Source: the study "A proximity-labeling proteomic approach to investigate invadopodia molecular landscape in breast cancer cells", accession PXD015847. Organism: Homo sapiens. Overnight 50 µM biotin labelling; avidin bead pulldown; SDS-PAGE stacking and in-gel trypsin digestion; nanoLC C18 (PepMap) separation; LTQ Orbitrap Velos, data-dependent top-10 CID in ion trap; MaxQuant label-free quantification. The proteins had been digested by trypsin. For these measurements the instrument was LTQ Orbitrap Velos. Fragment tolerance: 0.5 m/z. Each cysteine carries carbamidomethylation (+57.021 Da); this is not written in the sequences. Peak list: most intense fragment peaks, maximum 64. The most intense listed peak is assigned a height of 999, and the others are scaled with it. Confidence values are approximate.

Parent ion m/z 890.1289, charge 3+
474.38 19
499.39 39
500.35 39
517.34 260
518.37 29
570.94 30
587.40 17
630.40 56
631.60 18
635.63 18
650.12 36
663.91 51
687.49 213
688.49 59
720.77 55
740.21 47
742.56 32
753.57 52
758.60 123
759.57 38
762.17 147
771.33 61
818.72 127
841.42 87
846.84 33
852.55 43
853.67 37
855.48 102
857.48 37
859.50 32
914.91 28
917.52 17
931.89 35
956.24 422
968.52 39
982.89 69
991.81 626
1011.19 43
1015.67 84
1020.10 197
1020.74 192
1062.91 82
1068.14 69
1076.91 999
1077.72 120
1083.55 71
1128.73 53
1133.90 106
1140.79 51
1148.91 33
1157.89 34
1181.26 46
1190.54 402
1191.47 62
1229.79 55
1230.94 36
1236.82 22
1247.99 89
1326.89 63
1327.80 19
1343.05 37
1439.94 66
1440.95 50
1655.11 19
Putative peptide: (ac)-RVEESVVNQGWITLQEAGINLDR
Conf.: moderate, 75%
Competing matches: anything else, very low, 25%
Peak annotations: {"y4-H2O": 499.39, "y4-NH3": 500.35, "y4": 517.34, "y4 iso1": 518.37, "b10++": 570.94, "y5": 630.40, "y5 iso1": 631.60, "b11++": 663.91, "y6": 687.49, "y6 iso1": 688.49, "b12++": 720.77, "b6": 742.56, "y7": 758.60, "y7 iso1": 759.57, "b13-H2O++": 762.17, "b13++": 771.33, "b14-H2O++": 818.72, "b7": 841.42, "y15++": 857.48, "y16++": 914.91, "b16++": 956.24, "b17++": 991.81, "b18-H2O++": 1011.19, "y9": 1015.67, "b18++": 1020.10, "b19++": 1076.91, "b9": 1083.55, "y10": 1128.73, "b20++": 1133.90, "b10": 1140.79, "b21-H2O++": 1181.26, "b21++": 1190.54, "y11": 1229.79, "y11 iso1": 1230.94, "b22++": 1247.99, "b11": 1326.89, "b11 iso1": 1327.80, "b12": 1439.94, "b12 iso1": 1440.95}